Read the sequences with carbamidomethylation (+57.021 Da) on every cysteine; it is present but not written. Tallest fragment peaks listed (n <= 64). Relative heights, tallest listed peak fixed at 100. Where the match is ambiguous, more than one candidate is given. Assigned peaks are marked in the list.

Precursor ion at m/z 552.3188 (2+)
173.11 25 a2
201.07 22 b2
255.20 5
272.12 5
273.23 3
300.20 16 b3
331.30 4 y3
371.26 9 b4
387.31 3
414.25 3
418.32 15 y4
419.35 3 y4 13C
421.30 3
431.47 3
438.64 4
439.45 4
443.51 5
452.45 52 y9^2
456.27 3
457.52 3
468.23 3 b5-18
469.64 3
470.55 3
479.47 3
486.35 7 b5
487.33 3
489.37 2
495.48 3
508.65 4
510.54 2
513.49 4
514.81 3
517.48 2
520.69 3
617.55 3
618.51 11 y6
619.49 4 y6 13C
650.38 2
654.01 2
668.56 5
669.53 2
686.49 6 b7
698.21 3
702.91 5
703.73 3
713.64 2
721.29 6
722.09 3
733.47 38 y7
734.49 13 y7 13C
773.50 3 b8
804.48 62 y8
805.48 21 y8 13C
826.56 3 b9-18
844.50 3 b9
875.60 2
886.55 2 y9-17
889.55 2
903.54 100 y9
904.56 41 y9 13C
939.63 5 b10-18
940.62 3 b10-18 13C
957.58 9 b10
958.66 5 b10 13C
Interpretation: SIVADSLSAIK
Conf.: secure, 99%
Theoretical neutral mass: 1102.6234 Da; Matched intensity: 80%; Bond coverage: 8 of 10; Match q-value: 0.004; Neutral mass: 1102.623 Da; Order not shown by the fragments: S1-I2, S6-L7

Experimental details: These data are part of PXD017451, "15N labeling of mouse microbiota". The sample: organism: Mus musculus gut microbiota; material: stool; treatment: 15N-labelled diet; mixture: labelled sample plus unlabelled day 0 reference. Proteins were subjected to digestion with trypsin. Run on LTQ Orbitrap Elite, fragmented with CID. Fragment masses are of low resolution, good to about 0.5 m/z.